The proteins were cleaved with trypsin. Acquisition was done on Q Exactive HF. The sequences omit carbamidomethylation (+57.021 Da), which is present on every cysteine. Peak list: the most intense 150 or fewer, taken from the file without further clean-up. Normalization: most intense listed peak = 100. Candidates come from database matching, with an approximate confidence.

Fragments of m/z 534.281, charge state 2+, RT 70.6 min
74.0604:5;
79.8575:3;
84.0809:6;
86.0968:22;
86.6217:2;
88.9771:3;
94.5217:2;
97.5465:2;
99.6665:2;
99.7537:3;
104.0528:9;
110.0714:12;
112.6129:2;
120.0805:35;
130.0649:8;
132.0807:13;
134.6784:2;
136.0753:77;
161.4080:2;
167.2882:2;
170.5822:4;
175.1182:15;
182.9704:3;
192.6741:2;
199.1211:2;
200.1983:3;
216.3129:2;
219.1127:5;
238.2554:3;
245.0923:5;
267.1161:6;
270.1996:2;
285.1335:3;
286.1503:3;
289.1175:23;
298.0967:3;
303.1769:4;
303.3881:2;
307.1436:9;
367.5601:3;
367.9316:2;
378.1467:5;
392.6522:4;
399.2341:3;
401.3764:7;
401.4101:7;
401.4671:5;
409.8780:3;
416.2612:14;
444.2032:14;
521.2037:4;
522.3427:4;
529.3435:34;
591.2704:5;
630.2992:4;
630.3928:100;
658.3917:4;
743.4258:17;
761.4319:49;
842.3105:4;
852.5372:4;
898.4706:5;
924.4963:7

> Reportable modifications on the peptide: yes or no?
Yes, acetylation on the N-terminus.

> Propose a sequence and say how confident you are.
- [Acetyl]-TYMTLLQR (confidence 99%)

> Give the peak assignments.
175.1182: y1, 303.1769: y2, 416.2612: y3, 529.3435: y4, 630.3928: y5, 761.4319: y6, 924.4963: y7, 286.1503: y2-NH3, 399.2341: y3-NH3, 743.4258: y6-H2O, 289.1175: b2-H2O, 521.2037: b4-H2O, 74.0604: immonium T, 86.0968: immonium L/I, 104.0528: immonium M, 136.0753: immonium Y

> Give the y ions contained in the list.
y1, y2, y3, y4, y5, y6 and y7.

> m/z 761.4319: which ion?
m/z 761.4319 is assigned as y6, that is, the last 6 residues (MTLLQR), charge 1+.

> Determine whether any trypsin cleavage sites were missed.
It has none.

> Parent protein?
Acidic leucine-rich nuclear phosphoprotein 32-related protein (G4VMR9), residues 2 to 9; the same sequence is also encoded elsewhere (other genes: 2).